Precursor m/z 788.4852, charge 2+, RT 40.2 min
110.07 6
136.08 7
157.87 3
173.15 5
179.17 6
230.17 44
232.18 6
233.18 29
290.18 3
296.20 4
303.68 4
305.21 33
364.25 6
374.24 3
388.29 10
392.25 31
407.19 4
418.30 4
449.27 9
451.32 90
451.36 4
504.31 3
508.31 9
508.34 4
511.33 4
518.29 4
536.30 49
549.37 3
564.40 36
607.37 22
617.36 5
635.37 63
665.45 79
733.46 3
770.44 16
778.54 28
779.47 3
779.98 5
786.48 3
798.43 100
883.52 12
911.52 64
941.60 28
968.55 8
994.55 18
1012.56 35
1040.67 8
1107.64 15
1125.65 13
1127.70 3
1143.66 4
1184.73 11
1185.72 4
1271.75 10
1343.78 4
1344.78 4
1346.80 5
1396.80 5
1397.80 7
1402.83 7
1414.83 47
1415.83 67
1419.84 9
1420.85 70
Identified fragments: 451.32 -> y1, 564.40 -> y2, 665.45 -> y3, 778.54 -> y4, 941.60 -> y5, 1040.67 -> y6, 1127.70 -> y7, 1184.73 -> y8, 392.25 -> b1, 449.27 -> b2, 536.30 -> b3, 635.37 -> b4, 798.43 -> b5, 911.52 -> b6, 1012.56 -> b7, 1125.65 -> b8, 518.29 -> b3-H2O, 617.36 -> b4-H2O, 994.55 -> b7-H2O, 1107.64 -> b8-H2O, 364.25 -> a1, 508.31 -> a3, 607.37 -> a4, 770.44 -> a5, 883.52 -> a6, 407.19 -> internal-GSVY, 136.08 -> imm. Y, 305.21 -> cleaved tag
Ranking:
1) (+304.21)-SGSVYITLK(+304.21) - 99%
Chemical formula: C60[13C]14H124N12[15N]4O20 | Error: +1.9 ppm | Bonds covered: 8 of 8 | Neutral mass: 1574.956 Da | Cleavage: one end was not made by the enzyme

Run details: The sample originates from Homo sapiens. Sample details: material: cells; health: childhood B cell precursor acute lymphoblastic leukemia; extract: soluble protein after heat treatment; fraction: 56. Digested with trypsin. Which instrument and fragmentation? Q Exactive HF and HCD.